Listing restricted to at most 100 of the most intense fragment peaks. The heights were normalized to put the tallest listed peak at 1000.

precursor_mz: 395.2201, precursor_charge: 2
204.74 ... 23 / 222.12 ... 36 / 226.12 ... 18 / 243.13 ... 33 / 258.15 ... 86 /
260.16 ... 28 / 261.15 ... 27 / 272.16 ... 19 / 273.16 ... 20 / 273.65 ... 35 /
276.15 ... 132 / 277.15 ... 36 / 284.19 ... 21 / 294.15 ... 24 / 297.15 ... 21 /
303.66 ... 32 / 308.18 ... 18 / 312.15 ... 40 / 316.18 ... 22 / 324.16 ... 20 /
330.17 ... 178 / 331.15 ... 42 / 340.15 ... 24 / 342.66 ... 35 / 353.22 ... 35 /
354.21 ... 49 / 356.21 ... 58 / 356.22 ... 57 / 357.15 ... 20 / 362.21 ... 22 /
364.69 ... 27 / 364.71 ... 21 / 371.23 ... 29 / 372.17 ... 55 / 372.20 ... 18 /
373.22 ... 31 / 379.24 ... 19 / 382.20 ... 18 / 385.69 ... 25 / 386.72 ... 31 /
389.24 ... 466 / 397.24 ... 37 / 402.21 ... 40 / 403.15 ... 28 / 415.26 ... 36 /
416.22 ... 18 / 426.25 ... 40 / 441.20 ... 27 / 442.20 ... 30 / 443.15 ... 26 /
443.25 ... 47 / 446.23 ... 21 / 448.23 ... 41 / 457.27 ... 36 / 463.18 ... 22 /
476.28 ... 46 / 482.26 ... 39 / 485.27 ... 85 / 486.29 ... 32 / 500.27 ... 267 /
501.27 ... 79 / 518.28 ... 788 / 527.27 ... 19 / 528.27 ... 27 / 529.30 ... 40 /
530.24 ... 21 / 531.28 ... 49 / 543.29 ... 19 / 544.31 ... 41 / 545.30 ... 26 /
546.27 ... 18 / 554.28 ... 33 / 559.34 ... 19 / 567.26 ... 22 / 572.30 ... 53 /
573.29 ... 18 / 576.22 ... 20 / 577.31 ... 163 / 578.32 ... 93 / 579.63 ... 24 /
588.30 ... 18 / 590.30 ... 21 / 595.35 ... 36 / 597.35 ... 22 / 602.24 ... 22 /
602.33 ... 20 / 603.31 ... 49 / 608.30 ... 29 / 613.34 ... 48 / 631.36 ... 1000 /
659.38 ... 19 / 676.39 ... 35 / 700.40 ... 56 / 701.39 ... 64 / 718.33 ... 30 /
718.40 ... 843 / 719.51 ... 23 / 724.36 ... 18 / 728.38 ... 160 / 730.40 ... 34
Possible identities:
1) ASLELEK: 0.60
2) ASLEIEK: 0.35
Measured neutral mass: 788.426 Da
Peak assignments for the leading candidate: 243.13 int(LE); 258.15 y2-H2O; 272.16 b3; 276.15 y2; 312.15 int(SLE-H2O); 316.18 y5++; 330.17 int(SLE); 356.22 int(LEL); 371.23 y3-H2O; 372.17 int(ELE); 389.24 y3; 443.25 int(SLEL); 500.27 y4-H2O; 518.28 y4; 631.36 y5; 718.40 y6

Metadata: The sample was sourced from Phocaeicola dorei CL02T00C15. Experimental condition: strain: CL02T00C15; medium: SAB+ broth. Digestion was done with trypsin. Mass spectrometer: timsTOF Pro.